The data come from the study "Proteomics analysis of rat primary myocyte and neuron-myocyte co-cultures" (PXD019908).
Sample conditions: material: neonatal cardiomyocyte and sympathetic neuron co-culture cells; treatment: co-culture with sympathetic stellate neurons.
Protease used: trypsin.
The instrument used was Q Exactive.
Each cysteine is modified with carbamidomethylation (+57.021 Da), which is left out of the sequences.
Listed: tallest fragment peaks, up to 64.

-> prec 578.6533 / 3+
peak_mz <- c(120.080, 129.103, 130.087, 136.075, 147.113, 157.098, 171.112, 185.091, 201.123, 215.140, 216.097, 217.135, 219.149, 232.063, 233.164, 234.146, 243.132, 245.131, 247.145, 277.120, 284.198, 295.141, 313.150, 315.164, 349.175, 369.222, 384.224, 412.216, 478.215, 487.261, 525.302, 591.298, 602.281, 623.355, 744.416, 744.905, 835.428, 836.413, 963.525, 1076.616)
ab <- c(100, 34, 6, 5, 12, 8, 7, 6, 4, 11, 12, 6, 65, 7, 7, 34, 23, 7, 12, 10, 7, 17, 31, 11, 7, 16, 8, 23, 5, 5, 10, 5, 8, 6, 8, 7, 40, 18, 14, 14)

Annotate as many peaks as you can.
120.08 Imm-F, 129.10 y1-H2O, 130.09 y1-NH3, 147.11 y1, 216.10 int SQ, 217.14 int FP-CO, 219.15 a2, 234.15 y2, 245.13 int FP, 247.15 b2, 295.14 int PSQ-H2O, 313.15 int PSQ, 349.18 y3, 478.22 y4, 487.26 int PFLE, 591.30 y5, 744.42 y13++, 835.43 y7, 963.53 y8, 1076.62 y9

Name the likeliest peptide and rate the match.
{"VFPSQVLKPFLEDSK": 0.99}